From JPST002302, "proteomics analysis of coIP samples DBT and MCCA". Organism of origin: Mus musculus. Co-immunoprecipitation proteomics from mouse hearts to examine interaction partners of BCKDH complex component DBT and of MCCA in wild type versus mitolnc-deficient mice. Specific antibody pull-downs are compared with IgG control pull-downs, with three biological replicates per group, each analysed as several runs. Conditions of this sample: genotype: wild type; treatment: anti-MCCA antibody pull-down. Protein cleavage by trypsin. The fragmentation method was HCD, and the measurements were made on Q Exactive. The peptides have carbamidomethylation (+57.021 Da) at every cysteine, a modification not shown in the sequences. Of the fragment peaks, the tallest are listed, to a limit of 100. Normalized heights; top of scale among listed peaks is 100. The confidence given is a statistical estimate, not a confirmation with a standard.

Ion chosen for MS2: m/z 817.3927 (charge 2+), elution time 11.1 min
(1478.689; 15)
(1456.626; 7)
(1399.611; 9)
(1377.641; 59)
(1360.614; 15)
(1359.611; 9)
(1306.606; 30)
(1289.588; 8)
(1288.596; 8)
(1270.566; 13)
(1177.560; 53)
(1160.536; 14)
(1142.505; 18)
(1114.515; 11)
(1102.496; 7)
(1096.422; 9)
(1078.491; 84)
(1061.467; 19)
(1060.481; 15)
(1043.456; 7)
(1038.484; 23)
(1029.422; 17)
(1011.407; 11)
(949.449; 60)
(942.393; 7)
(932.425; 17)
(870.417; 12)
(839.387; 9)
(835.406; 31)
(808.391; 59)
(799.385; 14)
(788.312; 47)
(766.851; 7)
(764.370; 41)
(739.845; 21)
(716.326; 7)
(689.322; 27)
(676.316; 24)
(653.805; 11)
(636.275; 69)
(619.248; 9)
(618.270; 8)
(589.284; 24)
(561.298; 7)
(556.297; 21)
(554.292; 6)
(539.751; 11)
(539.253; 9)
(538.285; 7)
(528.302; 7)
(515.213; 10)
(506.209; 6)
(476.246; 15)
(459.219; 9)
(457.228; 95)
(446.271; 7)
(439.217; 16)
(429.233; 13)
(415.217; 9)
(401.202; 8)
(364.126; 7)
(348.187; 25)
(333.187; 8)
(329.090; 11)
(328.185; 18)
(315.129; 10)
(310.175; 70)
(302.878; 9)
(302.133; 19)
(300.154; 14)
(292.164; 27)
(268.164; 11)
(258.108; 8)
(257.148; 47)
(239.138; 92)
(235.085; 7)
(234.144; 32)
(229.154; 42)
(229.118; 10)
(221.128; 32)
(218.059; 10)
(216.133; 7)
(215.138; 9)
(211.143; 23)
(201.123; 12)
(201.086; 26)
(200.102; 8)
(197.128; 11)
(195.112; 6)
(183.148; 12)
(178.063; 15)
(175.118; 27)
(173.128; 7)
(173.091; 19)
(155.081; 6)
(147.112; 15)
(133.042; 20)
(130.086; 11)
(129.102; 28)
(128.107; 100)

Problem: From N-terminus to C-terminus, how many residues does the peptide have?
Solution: 14 residues long.

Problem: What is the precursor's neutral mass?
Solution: It comes to 1632.771 Da, via (m/z − 1.00728) × 2.

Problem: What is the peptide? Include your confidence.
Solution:
1) [Acetyl]-LTAEVENAKCQNSK, probability 0.85

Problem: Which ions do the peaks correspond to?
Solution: 147.112 (y1 +K); 234.144 (y2 +S); 348.187 (y3 +N); 476.246 (y4 +Q); 636.275 (y5 +C); 764.370 (y6 +K); 835.406 (y7 +A); 949.449 (y8 +N); 1078.491 (y9 +E); 539.751 (y9²⁺); 1177.560 (y10 +V); 589.284 (y10²⁺); 1306.606 (y11 +E); 653.805 (y11²⁺); 1377.641 (y12 +A); 689.322 (y12²⁺); 1478.689 (y13 +T); 739.845 (y13²⁺); 257.148 (b2 +[Acetyl]-LT); 328.185 (b3 +A); 457.228 (b4 +E); 556.297 (b5 +V); 799.385 (b7 +EN); 870.417 (b8 +A); 129.102 (y1-H2O); 130.086 (y1-NH3); 216.133 (y2-H2O); 459.219 (y4-NH3); 618.270 (y5-H2O); 619.248 (y5-NH3); 932.425 (y8-NH3); 1060.481 (y9-H2O); 1061.467 (y9-NH3); 1160.536 (y10-NH3); 1288.596 (y11-H2O); 1360.614 (y12-NH3); 239.138 (b2-H2O); 310.175 (b3-H2O); 439.217 (b4-H2O); 538.285 (b5-H2O); 128.107 (a1); 229.154 (a2); 429.233 (a4); 528.302 (a5); 808.391 (prec-H2O²⁺); 155.081 (int. TA-H2O); 173.091 (int. TA); 201.086 (int. AE); 201.123 (int. EV-CO); 229.118 (int. EV); 300.154 (int. AEV); 302.133 (int. TAE); 315.129 (int. ENA); 401.202 (int. TAEV); 133.042 (immonium C(cam)); 1289.588 (y11-H2O+i)

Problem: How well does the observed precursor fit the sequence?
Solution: Error in ppm: -4.2 (calculated m/z 817.3961).